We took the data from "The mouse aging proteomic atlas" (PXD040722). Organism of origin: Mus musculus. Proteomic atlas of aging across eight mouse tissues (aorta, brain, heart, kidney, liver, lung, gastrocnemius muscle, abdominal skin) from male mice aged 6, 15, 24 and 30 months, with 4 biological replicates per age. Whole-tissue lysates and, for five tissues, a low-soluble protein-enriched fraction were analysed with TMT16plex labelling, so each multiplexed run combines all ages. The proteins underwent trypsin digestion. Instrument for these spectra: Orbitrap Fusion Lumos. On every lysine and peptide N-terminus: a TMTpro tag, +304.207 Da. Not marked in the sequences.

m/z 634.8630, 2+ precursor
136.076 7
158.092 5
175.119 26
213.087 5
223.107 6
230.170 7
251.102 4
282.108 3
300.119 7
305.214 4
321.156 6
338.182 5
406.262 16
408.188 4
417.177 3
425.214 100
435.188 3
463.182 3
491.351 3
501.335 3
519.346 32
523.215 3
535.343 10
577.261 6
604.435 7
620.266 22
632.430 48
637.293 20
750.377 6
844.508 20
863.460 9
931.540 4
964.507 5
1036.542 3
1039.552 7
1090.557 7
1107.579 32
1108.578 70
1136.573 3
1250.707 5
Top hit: TLIPDSYR (99%)
Modified residues: only the fixed ones
Molecular formula: C51[13C]7H94N12[15N]2O17
Theoretical neutral mass: 1267.7097 Da
Error: +1.4 ppm
Bonds covered: 6 of 7
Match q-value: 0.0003
Peak assignments: 136.076: imm(Y), 158.092: y1-NH3, 175.119: y1, 213.087: int(PD), 223.107: int(SY-CO), 251.102: int(SY), 282.108: int(PDS-H2O), 300.119: int(PDS), 305.214: intact tag, 321.156: y2-NH3, 338.182: y2, 406.262: b1, 408.188: y3-NH3, 425.214: y3, 463.182: int(PDSY), 491.351: a2, 501.335: b2-H2O, 519.346: b2, 523.215: y4-NH3, 604.435: a3, 620.266: y5-NH3, 632.430: b3, 637.293: y5, 750.377: y6, 844.508: b5, 863.460: y7, 931.540: b6